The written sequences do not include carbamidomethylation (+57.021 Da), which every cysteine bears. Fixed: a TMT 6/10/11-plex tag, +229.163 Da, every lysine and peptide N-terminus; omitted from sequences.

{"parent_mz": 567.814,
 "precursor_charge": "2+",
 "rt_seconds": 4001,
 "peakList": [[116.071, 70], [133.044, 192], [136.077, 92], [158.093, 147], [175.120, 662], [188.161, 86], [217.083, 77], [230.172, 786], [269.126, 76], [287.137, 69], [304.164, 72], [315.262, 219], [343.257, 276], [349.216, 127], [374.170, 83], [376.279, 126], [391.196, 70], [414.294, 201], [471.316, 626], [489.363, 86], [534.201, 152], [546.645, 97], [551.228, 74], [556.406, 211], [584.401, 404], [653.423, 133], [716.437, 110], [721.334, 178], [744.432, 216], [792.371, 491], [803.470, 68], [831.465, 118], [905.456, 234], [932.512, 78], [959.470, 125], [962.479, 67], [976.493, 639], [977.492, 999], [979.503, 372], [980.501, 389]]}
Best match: LAGICSER
ID confidence: 99%
Explained intensity: 59%
Backbone bonds with an ion: 7 of 7
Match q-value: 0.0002
Observed mass: 1133.613 Da
Order not shown by the fragments: none
Peaks accounted for: 133.044 -> immonium C(cam) | 158.093 -> y1-NH3 | 175.120 -> y1 | 217.083 -> internal SE | 230.172 -> cleaved tag | 287.137 -> y2-NH3 | 304.164 -> y2 | 315.262 -> a1 | 343.257 -> b1 | 374.170 -> y3-NH3 | 391.196 -> y3 | 414.294 -> b2 | 471.316 -> b3 | 534.201 -> y4-NH3 | 551.228 -> y4 | 556.406 -> a4 | 584.401 -> b4 | 716.437 -> a5 | 721.334 -> y6 | 744.432 -> b5 | 792.371 -> y7 | 803.470 -> a6 | 831.465 -> b6

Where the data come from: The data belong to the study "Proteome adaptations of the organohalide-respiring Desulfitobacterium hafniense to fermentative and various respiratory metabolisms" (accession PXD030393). Sample: Desulfitobacterium hafniense DCB-2. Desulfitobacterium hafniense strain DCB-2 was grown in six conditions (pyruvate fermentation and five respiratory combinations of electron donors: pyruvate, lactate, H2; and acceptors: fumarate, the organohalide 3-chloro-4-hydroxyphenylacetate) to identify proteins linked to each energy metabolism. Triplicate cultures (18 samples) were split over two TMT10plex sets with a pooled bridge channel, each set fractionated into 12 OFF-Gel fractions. Sample conditions: strain: DCB-2; material: cells; extract: OFF-Gel peptide fraction; fraction: 07. The sample was digested using trypsin. Fragmentation was carried out by HCD, with Orbitrap Fusion Lumos as the instrument.